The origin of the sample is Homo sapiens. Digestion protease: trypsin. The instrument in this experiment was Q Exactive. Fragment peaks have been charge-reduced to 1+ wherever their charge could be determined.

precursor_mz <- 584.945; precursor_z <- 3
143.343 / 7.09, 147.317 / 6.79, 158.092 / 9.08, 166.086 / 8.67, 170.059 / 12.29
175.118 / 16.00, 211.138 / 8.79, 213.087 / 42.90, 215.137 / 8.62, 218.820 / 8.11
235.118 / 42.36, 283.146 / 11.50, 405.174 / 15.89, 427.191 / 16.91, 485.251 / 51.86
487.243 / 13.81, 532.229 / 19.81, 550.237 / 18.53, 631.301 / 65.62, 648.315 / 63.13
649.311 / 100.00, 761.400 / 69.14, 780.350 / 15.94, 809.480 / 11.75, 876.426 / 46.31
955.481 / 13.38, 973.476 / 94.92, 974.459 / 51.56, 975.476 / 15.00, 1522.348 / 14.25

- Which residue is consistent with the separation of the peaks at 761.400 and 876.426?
  Between the peaks lies a gap of 115.026, matching aspartate (D), for which the residue mass is 115.027.

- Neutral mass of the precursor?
  1751.813 Da, which is the difference m/z − 1.00728 multiplied by 3.

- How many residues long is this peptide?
  Peptide length = 13 residues.

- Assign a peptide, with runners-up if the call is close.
  HPWEVMPDLYFYR, probability 0.99

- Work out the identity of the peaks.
  y1 (175.118) | y3 (485.251) | y4 (648.315) | y5 (761.400) | y6 (876.426) | y7 (973.476) | y7²⁺ (487.243) | b2 (235.118) | b4 (550.237) | b5 (649.311) | b6 (780.350) | y1-NH3 (158.092) | b4-H2O (532.229) | b5-H2O (631.301) | int. PD (213.087)

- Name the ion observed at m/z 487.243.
  Ion y7²⁺ is the peak at m/z 487.243: the last 7 residues (PDLYFYR), charge 2+.

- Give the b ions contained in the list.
  b2, b4, b5 and b6.

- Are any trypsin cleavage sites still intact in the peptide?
  No site was missed.